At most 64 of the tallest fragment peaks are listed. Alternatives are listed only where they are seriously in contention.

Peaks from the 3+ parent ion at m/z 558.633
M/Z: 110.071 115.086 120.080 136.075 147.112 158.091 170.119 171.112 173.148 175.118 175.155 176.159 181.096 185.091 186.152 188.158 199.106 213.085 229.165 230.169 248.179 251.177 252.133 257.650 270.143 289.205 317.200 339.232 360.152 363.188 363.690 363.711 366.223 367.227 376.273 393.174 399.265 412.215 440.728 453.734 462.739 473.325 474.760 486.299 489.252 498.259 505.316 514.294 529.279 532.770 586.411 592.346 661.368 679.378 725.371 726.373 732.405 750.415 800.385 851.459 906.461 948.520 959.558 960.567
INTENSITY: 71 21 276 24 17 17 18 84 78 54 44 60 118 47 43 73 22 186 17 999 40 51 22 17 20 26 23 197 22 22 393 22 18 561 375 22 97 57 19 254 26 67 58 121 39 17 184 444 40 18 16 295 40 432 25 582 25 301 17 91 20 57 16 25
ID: (tmt)-HFPDPTASSEK(tmt)
Match confidence: confident, 99%
Calculated monoisotopic mass: 1672.8826 Da
Bond coverage: 9 of 10
Observed mass: 1672.877 Da
Order taken from the database: P3-D4
Marked peaks:
ion	m/z
y1	376.273
y2	505.316
y3	592.346
y4	679.378
y5	750.415
y6	851.459
y7	948.520
y7^2	474.760
b1	367.227
b2	514.294
b2^2	257.650
b4	726.373
b4^2	363.690
b5^2	412.215
b6^2	462.739
b7^2	498.259
y4-H2O	661.368
y5-H2O	732.405
b6-H2O	906.461
b6-H2O^2	453.734
b7-H2O^2	489.252
b8-H2O^2	532.770
a1	339.232
a2	486.299
PT-CO internal	171.112
PT-H2O internal	181.096
PD-CO internal	185.091
PT internal	199.106
PD internal	213.085
PTA-H2O internal	252.133
PTA internal	270.143
FPD internal	360.152
immonium H	110.071
immonium F	120.080
cleaved tag	230.169

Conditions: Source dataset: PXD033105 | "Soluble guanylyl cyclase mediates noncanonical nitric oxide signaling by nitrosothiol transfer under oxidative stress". The study covers Mus musculus and Rattus norvegicus. Digested with trypsin. What were the spectra measured on? Q Exactive HF.